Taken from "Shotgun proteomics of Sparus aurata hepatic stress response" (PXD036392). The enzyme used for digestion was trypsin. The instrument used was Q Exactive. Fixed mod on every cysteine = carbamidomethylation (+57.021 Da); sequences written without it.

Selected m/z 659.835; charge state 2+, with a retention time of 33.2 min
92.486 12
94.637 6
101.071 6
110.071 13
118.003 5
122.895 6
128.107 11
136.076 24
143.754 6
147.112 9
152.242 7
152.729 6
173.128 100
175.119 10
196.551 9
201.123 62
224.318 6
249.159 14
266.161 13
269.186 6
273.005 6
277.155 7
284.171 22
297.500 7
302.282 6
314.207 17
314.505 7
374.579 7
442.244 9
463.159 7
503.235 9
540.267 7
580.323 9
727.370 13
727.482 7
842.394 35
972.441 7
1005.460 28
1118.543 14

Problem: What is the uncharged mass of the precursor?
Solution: From (m/z − 1.00728) × 2 we get 1317.655 Da.

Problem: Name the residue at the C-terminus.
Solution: K = lysine.

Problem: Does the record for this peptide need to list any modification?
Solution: No modifications to list.

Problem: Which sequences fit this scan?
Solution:
#1 SILYDEQSVHK, 0.99

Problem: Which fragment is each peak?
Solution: y1 = 147.112, y2 = 284.171, y6 = 727.370, y7 = 842.394, y8 = 1005.460, y8++ = 503.235, y9 = 1118.543, b2 = 201.123, b3 = 314.207, y2-H2O = 266.161, y5-H2O = 580.323, a2 = 173.128, int LY-CO = 249.159, int LY = 277.155, imm(Q) = 101.071, imm(H) = 110.071, imm(Y) = 136.076

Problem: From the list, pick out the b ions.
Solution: b2 and b3.

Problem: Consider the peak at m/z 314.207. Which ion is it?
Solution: m/z: 314.207 | Ion: b3 | Description: the first 3 residues (SIL), charge 1+